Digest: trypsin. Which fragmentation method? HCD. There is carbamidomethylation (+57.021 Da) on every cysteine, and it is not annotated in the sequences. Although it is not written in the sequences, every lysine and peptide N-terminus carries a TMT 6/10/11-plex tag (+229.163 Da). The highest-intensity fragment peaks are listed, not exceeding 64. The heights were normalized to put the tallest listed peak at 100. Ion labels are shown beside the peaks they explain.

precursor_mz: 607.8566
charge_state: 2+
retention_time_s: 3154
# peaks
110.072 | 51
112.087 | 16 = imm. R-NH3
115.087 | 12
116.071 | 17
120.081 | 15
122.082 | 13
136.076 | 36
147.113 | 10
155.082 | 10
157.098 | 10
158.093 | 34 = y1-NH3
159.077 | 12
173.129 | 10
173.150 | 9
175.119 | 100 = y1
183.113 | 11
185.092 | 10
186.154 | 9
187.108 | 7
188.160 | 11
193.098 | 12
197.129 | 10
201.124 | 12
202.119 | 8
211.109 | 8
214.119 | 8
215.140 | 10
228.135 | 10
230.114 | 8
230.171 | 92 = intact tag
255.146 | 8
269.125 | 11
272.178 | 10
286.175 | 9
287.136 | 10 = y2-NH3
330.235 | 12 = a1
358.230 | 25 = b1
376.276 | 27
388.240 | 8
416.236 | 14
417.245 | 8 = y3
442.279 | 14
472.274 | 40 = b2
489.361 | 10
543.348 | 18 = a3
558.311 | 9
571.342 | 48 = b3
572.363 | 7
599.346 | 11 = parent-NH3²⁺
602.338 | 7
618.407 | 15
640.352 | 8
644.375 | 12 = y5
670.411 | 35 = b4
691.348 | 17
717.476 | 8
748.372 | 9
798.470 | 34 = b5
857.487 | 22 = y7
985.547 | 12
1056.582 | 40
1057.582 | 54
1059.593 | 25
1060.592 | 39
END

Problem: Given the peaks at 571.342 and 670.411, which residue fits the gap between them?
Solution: The residue mass of valine (V) is 99.068, which matches the gap of 99.069.

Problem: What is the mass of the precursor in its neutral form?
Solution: It comes to 1213.699 Da, via (m/z − 1.00728) × 2.

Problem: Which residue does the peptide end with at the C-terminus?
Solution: Arginine (R)

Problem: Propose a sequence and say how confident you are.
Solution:
  QNVVQLER (confident, 99%)